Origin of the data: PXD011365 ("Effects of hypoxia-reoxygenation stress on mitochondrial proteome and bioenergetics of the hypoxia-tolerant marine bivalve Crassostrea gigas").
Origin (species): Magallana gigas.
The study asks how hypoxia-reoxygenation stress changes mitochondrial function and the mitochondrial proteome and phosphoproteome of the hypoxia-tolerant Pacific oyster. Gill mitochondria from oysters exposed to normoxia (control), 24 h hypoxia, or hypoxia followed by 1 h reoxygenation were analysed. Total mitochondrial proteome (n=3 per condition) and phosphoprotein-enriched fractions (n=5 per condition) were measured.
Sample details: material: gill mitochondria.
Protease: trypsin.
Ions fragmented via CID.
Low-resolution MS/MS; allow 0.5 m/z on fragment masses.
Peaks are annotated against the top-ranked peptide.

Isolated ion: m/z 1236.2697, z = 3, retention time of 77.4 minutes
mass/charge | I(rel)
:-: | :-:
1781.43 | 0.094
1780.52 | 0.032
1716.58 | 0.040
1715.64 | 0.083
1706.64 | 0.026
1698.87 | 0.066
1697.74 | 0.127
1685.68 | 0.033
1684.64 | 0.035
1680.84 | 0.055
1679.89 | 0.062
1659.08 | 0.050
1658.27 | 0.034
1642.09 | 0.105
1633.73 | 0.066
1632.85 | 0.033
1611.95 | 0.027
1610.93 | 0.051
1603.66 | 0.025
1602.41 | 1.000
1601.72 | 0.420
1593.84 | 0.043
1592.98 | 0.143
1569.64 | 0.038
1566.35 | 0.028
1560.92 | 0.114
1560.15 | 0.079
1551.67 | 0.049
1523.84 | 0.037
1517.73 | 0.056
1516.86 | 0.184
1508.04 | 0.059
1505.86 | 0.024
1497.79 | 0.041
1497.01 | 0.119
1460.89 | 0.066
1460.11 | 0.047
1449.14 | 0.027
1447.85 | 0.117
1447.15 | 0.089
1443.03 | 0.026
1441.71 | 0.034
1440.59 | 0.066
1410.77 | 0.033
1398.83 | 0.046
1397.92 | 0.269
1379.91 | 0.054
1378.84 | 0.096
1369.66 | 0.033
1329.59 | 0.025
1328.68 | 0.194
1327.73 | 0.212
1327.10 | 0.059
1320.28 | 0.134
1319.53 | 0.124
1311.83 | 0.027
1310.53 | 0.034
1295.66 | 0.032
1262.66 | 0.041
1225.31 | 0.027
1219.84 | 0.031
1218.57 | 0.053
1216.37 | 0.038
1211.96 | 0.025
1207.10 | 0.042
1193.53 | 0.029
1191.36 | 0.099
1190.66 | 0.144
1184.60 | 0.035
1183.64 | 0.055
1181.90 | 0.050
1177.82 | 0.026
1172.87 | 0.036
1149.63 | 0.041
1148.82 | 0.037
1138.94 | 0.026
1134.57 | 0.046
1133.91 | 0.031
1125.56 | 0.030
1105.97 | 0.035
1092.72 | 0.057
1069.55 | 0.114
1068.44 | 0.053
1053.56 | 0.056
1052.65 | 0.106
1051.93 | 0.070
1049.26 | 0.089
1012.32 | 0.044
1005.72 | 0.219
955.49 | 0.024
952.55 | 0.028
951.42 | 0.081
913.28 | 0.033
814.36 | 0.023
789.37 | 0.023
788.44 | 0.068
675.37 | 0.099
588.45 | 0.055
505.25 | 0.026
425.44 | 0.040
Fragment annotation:
  505.25 b4
  588.45 y4
  675.37 y5
  788.44 y6
  789.37 y6 13C
  814.36 b7
  951.42 y7
  952.55 y7 13C
  955.49 b17++
  1005.72 y17++
  1049.26 y18++
  1052.65 y8
  1053.56 y8 13C
  1069.55 b9 or b19++
  1092.72 y19++
  1183.64 y9
  1184.60 y9 13C
  1190.66 b21++
  1295.66 b11
  1319.53 y23++ or b24-H2O++
  1327.73 y11
  1328.68 y11 13C
  1378.84 b25++
  1397.92 y24++
  1410.77 b12
  1440.59 y12
  1441.71 y12 13C
  1447.15 y25++
  1497.01 y26++
  1505.86 b13-H2O
  1516.86 b27++
  1523.84 b13
  1569.64 y13
  1592.98 y28-H2O++ or b14-H2O
  1601.72 y28++
  1610.93 b14
  1611.95 b14 13C
  1642.09 b29++
  1679.89 b15-H2O
  1697.74 b15
  1698.87 b15 13C
  1715.64 b30++
First choice: EFDIPLVVRPEDLSSPDLDELSGMTYLSYFMK
Reliability: 99%
Mods: none
Theoretical neutral mass: 3705.7834 Da
Error: +1.0 ppm
Cleavages seen: 21 of 31
Precursor neutral mass: 3705.787 Da